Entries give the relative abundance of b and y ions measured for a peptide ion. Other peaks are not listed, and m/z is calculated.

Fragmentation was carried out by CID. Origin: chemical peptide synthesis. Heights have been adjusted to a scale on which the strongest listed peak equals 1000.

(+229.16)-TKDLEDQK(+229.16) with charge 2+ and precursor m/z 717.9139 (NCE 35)
931.493 1000 (b6)
504.334 870 (y2)
574.340 400 (b3)
861.488 310 (y5)
816.466 150 (b5)
619.361 140 (y3)
687.424 130 (b4)
976.515 110 (y6)
376.276 90 (y1)
459.313 80 (b2)
1059.552 50 (b7)
488.761 40 (y6^2+)
748.404 40 (y4)
530.280 20 (b7^2+)
552.809 10 (y7^2+)

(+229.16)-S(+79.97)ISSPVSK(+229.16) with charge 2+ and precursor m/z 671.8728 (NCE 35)
659.429 1000 (y4)
833.493 580 (y6)
946.577 470 (y7)
746.461 450 (y5)
376.276 400 (y1)
463.308 330 (y2)
397.169 260 (b1)
473.792 120 (y7^2+)
880.438 110 (b6)
562.376 80 (y3)
967.470 70 (b7)
330.218 60 (y4^2+)
510.253 50 (b2)
597.285 40 (b3)
684.317 40 (b4)
417.250 20 (y6^2+)
781.369 20 (b5)
373.734 10 (y5^2+)

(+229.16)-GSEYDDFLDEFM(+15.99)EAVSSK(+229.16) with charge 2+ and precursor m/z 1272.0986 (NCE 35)
896.383 1000 (b6)
781.357 654 (b5)
1647.814 346 (y12)
1762.841 250 (y13)
1043.452 231 (b7)
550.340 192 (y3)
1156.536 192 (b8)
1400.605 154 (b10)
720.445 135 (y5)
849.488 135 (y6)
1387.661 135 (y10)
1993.857 135 (b15)
649.408 115 (y4)
1143.592 115 (y8)
1823.752 115 (b13)
1500.745 96 (y11)
1547.674 96 (b11)
463.308 77 (y2)
503.266 77 (b3)
1129.006 77 (y17^2+)
996.523 58 (y7)
376.276 38 (y1)
666.330 38 (b4)
824.411 38 (y12^2+)
1694.709 38 (b12)
1894.789 38 (b14)

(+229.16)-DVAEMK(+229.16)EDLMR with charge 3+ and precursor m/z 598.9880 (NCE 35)
688.860 1000 (b8^2+)
419.243 260 (y3)
745.402 230 (b9^2+)
576.309 160 (y7^2+)
725.883 140 (y10^2+)
810.922 140 (b10^2+)
566.825 100 (b6^2+)
631.347 100 (b7^2+)
644.345 80 (b4)
345.197 60 (b1)
640.831 60 (y8^2+)
515.303 50 (b3)
534.270 50 (y4)
444.266 40 (b2)
676.349 40 (y9^2+)
175.119 20 (y1)
775.386 20 (b5)
510.789 10 (y6^2+)
663.313 10 (y5)

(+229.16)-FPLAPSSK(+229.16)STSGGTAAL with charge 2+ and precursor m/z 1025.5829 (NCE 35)
960.036 1000 (b16^2+)
1392.753 490 (y13)
924.517 380 (b15^2+)
658.413 300 (b4)
1673.927 300 (y16)
781.453 230 (b11^2+)
837.467 210 (y16^2+)
377.239 180 (b1)
888.998 180 (b14^2+)
587.375 170 (b3)
838.475 140 (b13^2+)
1463.790 110 (y14)
809.964 100 (b12^2+)
696.880 80 (y13^2+)
737.937 80 (b10^2+)
929.529 80 (b7)
732.399 60 (y14^2+)
788.941 60 (y15^2+)
1208.668 60 (y11)
643.897 50 (b8^2+)
687.413 50 (b9^2+)
764.378 50 (y9)
842.497 50 (b6)
1121.636 50 (y10)
474.291 40 (b2)
1286.787 40 (b8)
1295.700 40 (y12)
1373.819 40 (b9)
489.267 30 (y6)
755.465 30 (b5)
1675.942 30 (b13)
576.299 20 (y7)
604.838 20 (y11^2+)
648.354 20 (y12^2+)
677.346 20 (y8)
1576.874 20 (y15)
1618.921 20 (b12)
375.224 10 (y4)
1561.899 10 (b11)

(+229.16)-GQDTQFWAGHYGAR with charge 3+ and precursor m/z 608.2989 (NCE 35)
660.321 1000 (y6)
731.358 990 (y7)
906.452 780 (b6)
759.383 750 (b5)
917.438 460 (y8)
530.277 340 (b3)
466.241 300 (y4)
532.757 280 (y9^2+)
459.222 270 (y8^2+)
760.860 260 (b11^2+)
679.328 200 (b10^2+)
1064.506 170 (y9)
647.310 160 (y11^2+)
366.183 120 (y7^2+)
631.325 120 (b4)
824.889 120 (b13^2+)
302.154 110 (y5^2+)
303.178 110 (y3)
330.664 110 (y6^2+)
789.370 100 (b12^2+)
415.250 80 (b2)
1092.531 80 (b7)
1220.590 70 (b9)
1163.568 60 (b8)
596.786 50 (y10^2+)
603.300 50 (y5)
175.119 10 (y1)
246.156 10 (y2)
287.192 10 (b1)
768.853 10 (y13^2+)

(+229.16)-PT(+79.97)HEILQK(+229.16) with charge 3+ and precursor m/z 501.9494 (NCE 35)
444.215 1000 (b5^2+)
617.418 680 (y3)
387.673 620 (b4^2+)
430.276 610 (y5^2+)
376.276 530 (y1)
564.786 290 (b7^2+)
309.213 180 (y3^2+)
774.339 180 (b4)
887.423 180 (b5)
730.502 120 (y4)
252.671 50 (y2^2+)
365.755 50 (y4^2+)
645.296 50 (b3)
323.152 40 (b3^2+)
1000.507 40 (b6)
504.334 30 (y2)
508.237 10 (b2)
589.313 10 (y7^2+)
859.545 10 (y5)